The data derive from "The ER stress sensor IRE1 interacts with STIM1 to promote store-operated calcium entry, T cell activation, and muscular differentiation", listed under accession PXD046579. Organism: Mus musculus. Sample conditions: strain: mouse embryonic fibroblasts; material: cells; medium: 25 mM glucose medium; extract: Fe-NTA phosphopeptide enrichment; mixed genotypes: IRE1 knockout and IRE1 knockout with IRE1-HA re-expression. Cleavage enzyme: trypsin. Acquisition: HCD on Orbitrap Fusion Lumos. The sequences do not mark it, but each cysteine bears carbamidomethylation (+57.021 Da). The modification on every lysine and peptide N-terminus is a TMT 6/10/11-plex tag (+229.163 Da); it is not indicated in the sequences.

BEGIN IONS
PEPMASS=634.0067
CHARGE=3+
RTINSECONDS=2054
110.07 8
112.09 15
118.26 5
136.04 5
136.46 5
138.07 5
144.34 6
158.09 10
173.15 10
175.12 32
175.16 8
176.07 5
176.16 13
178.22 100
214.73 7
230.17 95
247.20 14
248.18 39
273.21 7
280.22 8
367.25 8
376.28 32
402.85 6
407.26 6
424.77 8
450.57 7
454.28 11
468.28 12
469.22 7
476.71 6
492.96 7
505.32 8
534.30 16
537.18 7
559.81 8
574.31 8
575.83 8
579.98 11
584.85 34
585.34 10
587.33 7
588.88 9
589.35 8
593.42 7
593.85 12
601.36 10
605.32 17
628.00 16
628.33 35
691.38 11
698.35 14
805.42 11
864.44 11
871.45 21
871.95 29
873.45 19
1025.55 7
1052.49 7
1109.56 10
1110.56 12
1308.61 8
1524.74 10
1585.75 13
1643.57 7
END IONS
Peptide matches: {"KSSSSCNGEEK": "high, 99%"}
PTMs: only the fixed ones
Monoisotopic mass: 1898.9976 Da
Backbone bonds with an ion: 6 of 10
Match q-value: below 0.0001
Protein match: Transcriptional regulator ATRX (Atrx, Q61687)
Observed mass: 1898.998 Da
Order not fixed by the main ion series: K1-S4, G8-E9
Fragment assignments:
  376.28 y1 +K
  505.32 y2 +E
  691.38 y4 +GE
  805.42 y5 +N
  1052.49 y7 +SC
  424.77 b4++
  468.28 b5++ +S
  605.32 b7++ +CN
  698.35 b9++ +GE
  1524.74 b10 +E
  628.00 p-H2O+++
  628.33 p-NH3+++
  230.17 whole tag